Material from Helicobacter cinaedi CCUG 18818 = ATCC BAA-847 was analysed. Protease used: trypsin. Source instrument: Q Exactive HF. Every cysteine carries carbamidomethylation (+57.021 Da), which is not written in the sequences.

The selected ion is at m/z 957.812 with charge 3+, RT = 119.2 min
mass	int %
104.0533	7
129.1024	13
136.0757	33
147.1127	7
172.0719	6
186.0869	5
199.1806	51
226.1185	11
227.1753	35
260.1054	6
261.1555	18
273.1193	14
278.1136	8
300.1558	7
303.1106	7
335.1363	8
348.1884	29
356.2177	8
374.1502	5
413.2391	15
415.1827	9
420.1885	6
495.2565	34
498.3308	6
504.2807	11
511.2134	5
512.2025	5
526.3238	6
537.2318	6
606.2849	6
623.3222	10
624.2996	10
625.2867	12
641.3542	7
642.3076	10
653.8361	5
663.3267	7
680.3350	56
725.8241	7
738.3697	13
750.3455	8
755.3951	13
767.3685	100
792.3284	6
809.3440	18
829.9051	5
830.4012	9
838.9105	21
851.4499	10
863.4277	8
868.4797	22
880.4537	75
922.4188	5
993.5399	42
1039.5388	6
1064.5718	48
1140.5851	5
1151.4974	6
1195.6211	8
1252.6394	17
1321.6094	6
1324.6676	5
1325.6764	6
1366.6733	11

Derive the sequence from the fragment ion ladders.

The neutral mass is 2870.414 Da for the 3+ precursor at m/z 957.812.

y series | from C-terminus | start H2O + H+ (19.018):
y1 147.1127: +128.0949 = K
y2 261.1555: +114.0428 = N
y3 348.1884: +87.0329 = S
y4 495.2565: +147.0681 = F
y5 623.3222: +128.0657 = Q
y6 680.3350: +57.0128 = G
y7 767.3685: +87.0335 = S
y8 880.4537: +113.0852 = L/I
y9 993.5399: +113.0862 = L/I
y10 1064.5718: +71.0319 = A
y11 1195.6211: +131.0493 = M
y12 1252.6394: +57.0183 = G
y13 1366.6733: +114.0339 = N
What is left from the last y ion to MH+: 1504.75 = a stretch of undetermined residues

In the b series, reading runs from the N-terminus and begins at a proton (1.007):
b2 227.1753: +226.1680 = possibly L/I + L/I
b3 356.2177: +129.0424 = E
b4 413.2391: +57.0214 = G
b5 526.3238: +113.0847 = L/I
b6 641.3542: +115.0304 = D
b7 755.3951: +114.0409 = N
b8 868.4797: +113.0846 = L/I
b10 1039.5388: +171.0591 = a gap consistent with G + N
b11 1140.5851: +101.0463 = T

Between the cleavages of b 1140.5851 and y 1366.6733, by the precursor mass: 365.17 = a stretch of undetermined residues

Reading, N- to C-terminus: [226.1680 Da]EGLDNL[171.0591 Da]T[365.17 Da]NGMALLSGQFSNK (unresolved stretches are given as masses). I and L are not distinguished.

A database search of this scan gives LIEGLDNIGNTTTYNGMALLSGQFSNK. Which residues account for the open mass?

Gap 226.1680 -> LI (226.168)
Gap 171.0591 -> GN (171.064)
Gap 365.17 -> TTY (365.159)
Peptide mass: 2870.412 Da (calculated).

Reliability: confident
Peak labels: 147.1127 y1, 261.1555 y2, 348.1884 y3, 495.2565 y4, 623.3222 y5, 680.3350 y6, 767.3685 y7, 880.4537 y8, 993.5399 y9, 1064.5718 y10, 1195.6211 y11, 1252.6394 y12, 1366.6733 y13, 227.1753 b2, 356.2177 b3, 413.2391 b4, 526.3238 b5, 641.3542 b6, 755.3951 b7, 868.4797 b8, 1039.5388 b10, 1140.5851 b11, 129.1024 y1-H2O, 606.2849 y5-NH3, 750.3455 y7-NH3, 863.4277 y8-NH3, 738.3697 b7-NH3, 851.4499 b8-NH3, 1324.6676 b13-H2O, 199.1806 a2, 498.3308 a5, 172.0719 int GN, 186.0869 int GQ, 260.1054 int GMA, 273.1193 int GNT, 278.1136 int YN, 300.1558 int IEG, 303.1106 int NGM, 335.1363 int YNG, 374.1502 int NGMA, 415.1827 int EGLD, 420.1885 int SGQF, 104.0533 imm M, 136.0757 imm Y, 1325.6764 b13-H2O 13C